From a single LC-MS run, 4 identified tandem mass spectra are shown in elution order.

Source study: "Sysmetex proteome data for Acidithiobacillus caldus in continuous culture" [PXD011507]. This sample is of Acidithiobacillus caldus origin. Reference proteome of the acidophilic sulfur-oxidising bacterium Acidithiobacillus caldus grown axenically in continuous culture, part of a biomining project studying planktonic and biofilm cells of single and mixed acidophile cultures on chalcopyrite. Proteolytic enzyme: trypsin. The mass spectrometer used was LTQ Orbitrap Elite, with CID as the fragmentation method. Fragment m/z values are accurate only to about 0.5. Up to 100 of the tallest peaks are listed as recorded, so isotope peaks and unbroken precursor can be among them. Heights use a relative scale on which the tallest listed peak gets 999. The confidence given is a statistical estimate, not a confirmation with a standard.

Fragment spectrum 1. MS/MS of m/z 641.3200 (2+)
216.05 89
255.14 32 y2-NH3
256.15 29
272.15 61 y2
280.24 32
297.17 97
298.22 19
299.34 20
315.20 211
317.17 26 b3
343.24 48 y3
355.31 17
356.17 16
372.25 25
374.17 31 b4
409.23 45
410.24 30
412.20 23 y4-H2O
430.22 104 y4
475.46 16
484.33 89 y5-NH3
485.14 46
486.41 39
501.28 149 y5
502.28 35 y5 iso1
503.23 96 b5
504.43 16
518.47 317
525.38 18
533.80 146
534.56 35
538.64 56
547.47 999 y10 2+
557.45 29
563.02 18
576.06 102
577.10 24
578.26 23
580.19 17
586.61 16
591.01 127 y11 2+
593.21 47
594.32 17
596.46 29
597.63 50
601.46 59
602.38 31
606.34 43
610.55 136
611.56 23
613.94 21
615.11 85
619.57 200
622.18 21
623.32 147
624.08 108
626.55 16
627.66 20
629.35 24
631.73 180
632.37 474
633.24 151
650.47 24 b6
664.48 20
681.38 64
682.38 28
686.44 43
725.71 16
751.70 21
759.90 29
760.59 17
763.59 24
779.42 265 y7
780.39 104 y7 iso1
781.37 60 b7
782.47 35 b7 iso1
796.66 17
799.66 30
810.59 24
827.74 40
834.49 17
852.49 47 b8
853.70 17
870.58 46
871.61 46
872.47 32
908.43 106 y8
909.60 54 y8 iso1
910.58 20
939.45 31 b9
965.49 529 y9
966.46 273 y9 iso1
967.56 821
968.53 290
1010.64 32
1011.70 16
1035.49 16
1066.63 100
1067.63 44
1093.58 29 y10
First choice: TSKGEFMASAPR 99%

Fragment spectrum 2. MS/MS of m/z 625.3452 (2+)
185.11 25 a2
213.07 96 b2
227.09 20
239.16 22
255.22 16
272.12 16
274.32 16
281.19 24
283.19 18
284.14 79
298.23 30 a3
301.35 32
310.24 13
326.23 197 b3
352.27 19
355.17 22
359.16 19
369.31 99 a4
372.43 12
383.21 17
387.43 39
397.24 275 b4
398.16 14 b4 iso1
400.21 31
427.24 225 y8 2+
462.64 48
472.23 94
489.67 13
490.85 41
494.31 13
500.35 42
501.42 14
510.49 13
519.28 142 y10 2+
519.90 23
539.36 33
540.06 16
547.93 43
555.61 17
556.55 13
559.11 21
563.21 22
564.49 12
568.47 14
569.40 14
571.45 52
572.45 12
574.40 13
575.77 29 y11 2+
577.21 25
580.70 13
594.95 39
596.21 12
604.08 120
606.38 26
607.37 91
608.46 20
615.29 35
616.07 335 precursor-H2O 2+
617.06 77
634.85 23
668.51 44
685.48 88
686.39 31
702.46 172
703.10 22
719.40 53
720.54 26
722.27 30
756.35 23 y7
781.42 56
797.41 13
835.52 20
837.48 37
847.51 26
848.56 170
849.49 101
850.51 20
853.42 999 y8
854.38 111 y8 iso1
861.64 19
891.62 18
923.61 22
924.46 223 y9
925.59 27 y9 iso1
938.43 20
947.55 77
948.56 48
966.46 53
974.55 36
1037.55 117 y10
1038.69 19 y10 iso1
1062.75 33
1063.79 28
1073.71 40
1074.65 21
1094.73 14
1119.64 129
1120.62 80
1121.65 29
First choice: VLLAPPDANPDK 99%

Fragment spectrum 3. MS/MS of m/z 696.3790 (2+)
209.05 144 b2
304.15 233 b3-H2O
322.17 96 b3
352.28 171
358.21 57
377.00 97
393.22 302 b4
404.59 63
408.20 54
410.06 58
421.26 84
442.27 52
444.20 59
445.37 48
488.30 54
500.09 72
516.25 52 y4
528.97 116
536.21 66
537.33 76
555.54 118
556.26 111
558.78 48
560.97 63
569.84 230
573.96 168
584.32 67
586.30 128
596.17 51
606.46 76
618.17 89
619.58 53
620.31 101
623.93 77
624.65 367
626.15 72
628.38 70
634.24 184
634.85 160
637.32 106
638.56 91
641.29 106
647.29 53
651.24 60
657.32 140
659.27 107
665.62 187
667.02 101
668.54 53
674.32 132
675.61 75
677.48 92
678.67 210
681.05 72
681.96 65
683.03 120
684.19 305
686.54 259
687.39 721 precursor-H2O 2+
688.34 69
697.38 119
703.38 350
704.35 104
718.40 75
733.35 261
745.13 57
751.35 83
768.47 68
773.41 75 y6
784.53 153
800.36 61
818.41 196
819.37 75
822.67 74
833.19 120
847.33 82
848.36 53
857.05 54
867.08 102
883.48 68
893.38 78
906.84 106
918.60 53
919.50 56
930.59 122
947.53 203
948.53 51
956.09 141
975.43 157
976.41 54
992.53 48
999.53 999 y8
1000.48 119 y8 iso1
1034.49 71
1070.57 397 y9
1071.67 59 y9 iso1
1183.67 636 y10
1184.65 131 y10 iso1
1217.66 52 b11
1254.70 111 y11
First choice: HALAPEAWELVR 99%

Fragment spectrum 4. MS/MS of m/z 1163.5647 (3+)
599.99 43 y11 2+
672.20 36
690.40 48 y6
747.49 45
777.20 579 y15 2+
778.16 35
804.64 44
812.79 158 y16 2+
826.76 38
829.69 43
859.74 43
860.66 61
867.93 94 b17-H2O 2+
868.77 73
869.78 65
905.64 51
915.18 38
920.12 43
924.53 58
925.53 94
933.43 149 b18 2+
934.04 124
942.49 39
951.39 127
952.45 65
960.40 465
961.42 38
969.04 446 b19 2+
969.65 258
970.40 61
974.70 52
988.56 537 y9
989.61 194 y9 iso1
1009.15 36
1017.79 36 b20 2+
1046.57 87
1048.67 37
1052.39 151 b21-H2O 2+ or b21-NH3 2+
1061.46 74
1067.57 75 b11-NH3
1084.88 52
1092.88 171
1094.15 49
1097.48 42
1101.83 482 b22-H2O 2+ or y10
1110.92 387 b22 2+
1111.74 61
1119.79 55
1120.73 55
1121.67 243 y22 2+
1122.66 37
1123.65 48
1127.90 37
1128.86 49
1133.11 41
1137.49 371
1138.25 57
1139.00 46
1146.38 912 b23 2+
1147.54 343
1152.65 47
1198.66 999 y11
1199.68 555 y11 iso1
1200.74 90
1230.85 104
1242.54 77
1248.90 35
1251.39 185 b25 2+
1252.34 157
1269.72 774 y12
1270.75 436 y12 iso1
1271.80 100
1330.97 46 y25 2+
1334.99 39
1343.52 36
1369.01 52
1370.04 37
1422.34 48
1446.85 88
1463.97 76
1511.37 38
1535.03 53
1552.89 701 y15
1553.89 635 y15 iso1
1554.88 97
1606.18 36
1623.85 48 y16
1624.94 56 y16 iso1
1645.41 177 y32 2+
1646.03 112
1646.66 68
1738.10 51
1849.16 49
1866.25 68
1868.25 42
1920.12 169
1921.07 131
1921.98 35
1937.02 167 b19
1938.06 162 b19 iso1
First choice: QAPATSASDRVYSESSDLAPSVAPLPSNAEDLDK 99%